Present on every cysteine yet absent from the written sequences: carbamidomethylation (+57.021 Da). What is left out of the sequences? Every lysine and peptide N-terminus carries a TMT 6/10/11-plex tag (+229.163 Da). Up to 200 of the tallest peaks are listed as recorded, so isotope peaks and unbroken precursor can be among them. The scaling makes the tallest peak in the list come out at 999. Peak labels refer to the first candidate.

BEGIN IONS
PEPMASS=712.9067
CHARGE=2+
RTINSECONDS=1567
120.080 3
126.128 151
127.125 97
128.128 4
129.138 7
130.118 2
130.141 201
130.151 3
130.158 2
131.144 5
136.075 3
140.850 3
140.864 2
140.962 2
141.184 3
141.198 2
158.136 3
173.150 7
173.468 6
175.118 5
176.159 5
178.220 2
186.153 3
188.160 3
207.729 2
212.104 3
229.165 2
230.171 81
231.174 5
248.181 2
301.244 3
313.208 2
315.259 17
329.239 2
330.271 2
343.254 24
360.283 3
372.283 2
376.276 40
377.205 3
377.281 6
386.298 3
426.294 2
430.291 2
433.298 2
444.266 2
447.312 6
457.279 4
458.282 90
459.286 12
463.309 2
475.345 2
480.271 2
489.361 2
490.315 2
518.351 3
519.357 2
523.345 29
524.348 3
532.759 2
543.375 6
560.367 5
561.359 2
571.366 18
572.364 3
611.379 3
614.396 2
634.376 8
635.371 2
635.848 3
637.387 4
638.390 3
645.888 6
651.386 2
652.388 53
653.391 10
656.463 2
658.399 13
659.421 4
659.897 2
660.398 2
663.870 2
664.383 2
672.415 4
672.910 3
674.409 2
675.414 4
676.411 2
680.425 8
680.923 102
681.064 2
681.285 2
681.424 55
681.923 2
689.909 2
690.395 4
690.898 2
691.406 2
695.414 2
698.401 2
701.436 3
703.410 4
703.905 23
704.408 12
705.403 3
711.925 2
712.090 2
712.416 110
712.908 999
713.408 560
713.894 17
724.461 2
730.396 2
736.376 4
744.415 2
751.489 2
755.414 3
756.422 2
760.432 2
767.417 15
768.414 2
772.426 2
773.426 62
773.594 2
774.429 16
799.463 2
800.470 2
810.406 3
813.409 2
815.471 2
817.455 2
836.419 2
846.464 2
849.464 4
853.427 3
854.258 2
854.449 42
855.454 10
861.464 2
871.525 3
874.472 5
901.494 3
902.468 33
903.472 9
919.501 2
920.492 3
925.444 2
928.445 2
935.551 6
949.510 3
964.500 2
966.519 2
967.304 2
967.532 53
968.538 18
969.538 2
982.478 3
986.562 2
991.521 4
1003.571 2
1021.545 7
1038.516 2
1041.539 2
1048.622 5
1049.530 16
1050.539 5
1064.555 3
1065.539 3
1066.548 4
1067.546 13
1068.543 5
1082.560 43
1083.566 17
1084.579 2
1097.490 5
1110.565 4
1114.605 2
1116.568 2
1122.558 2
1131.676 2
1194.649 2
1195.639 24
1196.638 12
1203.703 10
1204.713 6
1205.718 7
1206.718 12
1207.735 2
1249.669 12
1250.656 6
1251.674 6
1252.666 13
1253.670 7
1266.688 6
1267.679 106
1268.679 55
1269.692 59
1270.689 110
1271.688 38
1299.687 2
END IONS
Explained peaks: 376.276 [y1], 523.345 [y2], 652.388 [y3], 767.417 [y4], 854.449 [y5], 967.532 [y6], 1082.560 [y7], 343.254 [b1], 458.282 [b2], 571.366 [b3], 658.399 [b4], 773.426 [b5], 902.468 [b6], 1049.530 [b7], 634.376 [y3-H2O], 1064.555 [y7-H2O], 1065.539 [y7-NH3], 755.414 [b5-H2O], 315.259 [a1], 430.291 [a2], 543.375 [a3], 874.472 [a6], 1021.545 [a7], 703.905 [precursor-H2O^2], 712.908 [precursor^2], 120.080 [imm. F], 230.171 [cleaved tag], 126.128 [reporter], 127.125 [reporter], 128.128 [reporter], 129.138 [reporter], 130.141 [reporter], 131.144 [reporter], 231.174 [cleaved tag isotope], 377.281 [y1 isotope], 459.286 [b2 isotope], 524.348 [y2 isotope], 572.364 [b3 isotope], 653.391 [y3 isotope], 704.408 [precursor-H2O^2 isotope], 713.408 [precursor^2 isotope], 756.422 [b5-H2O isotope], 768.414 [y4 isotope], 774.429 [b5 isotope], 855.454 [y5 isotope], 903.472 [b6 isotope], 968.538 [y6 isotope], 969.538 [y6 2nd isotope], 1050.539 [b7 isotope], 1066.548 [y7-NH3 isotope], 1083.566 [y7 isotope]
Sequence: LDISDEFK
Confidence: secure, 99%
Mods: only the fixed ones
Theoretical neutral mass: 1423.7964 Da
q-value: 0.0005
From protein: Uncharacterized protein (CHLRE_06g260950v5, A0A2K3DMQ6)
Location: 378-385
Organism: Chlamydomonas reinhardtii
Order taken from the database: none

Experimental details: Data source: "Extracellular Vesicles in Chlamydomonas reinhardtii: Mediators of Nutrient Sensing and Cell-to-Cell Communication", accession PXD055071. The biological material was derived from Chlamydomonas reinhardtii. Conditions of this sample: material: extracellular vesicles from culture medium. Proteins were digested with trypsin. The mass spectrometer used was Orbitrap Fusion, with HCD as the fragmentation method.